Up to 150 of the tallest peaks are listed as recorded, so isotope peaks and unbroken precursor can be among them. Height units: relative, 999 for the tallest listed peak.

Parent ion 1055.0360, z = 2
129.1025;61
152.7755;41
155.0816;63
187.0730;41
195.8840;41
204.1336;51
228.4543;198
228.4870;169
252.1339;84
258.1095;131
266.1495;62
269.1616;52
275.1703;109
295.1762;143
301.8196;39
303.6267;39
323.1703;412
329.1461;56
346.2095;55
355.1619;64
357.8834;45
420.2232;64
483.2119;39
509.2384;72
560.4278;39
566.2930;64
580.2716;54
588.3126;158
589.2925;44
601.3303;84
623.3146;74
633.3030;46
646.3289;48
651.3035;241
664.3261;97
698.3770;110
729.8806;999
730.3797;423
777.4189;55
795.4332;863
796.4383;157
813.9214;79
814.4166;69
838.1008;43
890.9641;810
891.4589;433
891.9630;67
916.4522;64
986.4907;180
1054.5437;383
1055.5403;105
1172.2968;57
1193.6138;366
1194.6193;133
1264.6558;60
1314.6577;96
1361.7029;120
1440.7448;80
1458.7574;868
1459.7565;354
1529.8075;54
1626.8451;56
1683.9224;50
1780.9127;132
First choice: GEAAPGPAPPAPEATPPPASAAGK - firm, 99%
Modifications: none
Molecular formula: C93H145N25O31
Precursor mass error: +1.7 ppm
Bonds covered: 15 of 23
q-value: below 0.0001
Protein's organism: Homo sapiens
Observed mass: 2108.057 Da
Residues the ladder does not order: G1-E2, P5-G6, P12-T15, P18-S20, G23-K24
Peak annotations:
729.88	y16^2
1458.76	y16
795.43	y9
890.96	y20^2
891.46	y20^2 iso1
730.38	y16^2 iso1
323.17	internal-APGP
1193.61	y13
1459.76	y16 iso1
651.30	b8
588.31	y13-H2O^2
796.44	y9 iso1
1194.62	y13 iso1
1780.91	y20
258.11	b3
1361.70	y15
698.38	y8
275.17	y3
601.33	y7
252.13	internal-PGP
1440.74	y16-H2O
813.92	y18^2
623.31	a8
814.42	y18^2 iso1
891.96	y20^2 iso2
916.45	b11
420.22	internal-PGPAP
155.08	internal-PG
266.15	internal-PAP
129.10	y1-H2O
1264.66	y14
329.15	b4
1626.85	y18
346.21	y4
777.42	y9-H2O
580.27	b7
1529.81	y17
204.13	y2
633.30	b8-H2O
187.07	b2
483.21	b6

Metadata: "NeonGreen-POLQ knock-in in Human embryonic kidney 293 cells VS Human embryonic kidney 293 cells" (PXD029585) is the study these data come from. The sample was sourced from Homo sapiens. Recorded for this sample: strain: HEK-293T; material: nuclear extract; extract: mNeonGreen-Trap immunoprecipitation. The sample was digested using trypsin. The mass spectrometer used was Orbitrap Exploris 480, with HCD as the fragmentation method.